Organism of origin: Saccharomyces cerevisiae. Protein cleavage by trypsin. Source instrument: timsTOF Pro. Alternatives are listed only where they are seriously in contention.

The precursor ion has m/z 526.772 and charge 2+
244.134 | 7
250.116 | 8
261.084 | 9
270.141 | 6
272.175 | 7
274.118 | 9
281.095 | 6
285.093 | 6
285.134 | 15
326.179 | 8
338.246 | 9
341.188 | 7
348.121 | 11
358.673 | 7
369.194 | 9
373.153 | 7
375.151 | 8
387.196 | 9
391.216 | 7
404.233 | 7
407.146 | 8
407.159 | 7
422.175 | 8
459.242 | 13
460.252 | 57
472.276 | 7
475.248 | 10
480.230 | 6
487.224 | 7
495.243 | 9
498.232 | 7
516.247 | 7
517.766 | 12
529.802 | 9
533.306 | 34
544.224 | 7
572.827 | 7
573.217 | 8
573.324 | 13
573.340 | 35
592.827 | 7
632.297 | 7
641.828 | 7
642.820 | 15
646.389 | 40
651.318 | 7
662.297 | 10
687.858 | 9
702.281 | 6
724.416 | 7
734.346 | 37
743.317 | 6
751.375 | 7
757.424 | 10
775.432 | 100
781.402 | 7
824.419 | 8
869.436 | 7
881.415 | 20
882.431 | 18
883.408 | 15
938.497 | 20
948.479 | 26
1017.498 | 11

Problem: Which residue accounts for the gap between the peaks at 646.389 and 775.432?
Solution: The interval measures 129.043 and matches glutamate (E), residue mass 129.043.

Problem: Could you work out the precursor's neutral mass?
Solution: Multiplying (m/z − 1.00728) by 2 gives a neutral mass of 1051.529 Da.

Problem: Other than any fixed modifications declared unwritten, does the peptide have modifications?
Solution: Nope.

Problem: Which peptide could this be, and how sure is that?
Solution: NYELSWIK
Estimated probability: 0.99
Not ruled out: -

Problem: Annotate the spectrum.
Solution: 250.116 a2, 261.084 b2-NH3, 516.247 internal ELSW, 517.766 p-H2O++, 533.306 y4, 646.389 y5, 757.424 y6-H2O, 775.432 y6, 938.497 y7

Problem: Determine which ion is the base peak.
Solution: At m/z 775.432: y6, corresponding to the last 6 residues (ELSWIK), charge 1+.